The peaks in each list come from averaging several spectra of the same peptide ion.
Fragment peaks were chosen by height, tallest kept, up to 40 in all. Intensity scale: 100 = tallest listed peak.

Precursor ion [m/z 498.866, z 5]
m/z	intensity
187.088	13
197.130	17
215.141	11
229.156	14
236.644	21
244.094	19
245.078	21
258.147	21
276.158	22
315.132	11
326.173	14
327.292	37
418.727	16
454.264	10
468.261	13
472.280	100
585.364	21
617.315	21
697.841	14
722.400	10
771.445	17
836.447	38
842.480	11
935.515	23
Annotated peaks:
  276.158 y2
  472.280 y4
  236.644 y4^2
  585.364 y5
  771.445 y6
  842.480 y7
  722.400 b6
  836.447 b7
  418.727 b7^2
  935.515 b8
  468.261 b8^2
  258.147 y2-18
  454.264 y4-18
  197.130 internal PV
  215.141 internal TL
  244.094 internal DQ
  245.078 internal DE
  315.132 internal DQA
  326.173 internal PVE
Assignment: AIHTLWNVLDELDQAWLPVEK [90%]
Matched intensity: 81%; Cleavages seen: 8 of 20; Stretches of unproven order: A1-W6, L9-Q14, P18-V19, E20-K21

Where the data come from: The specimen is from Escherichia coli. The peptide ions were fragmented by HCD.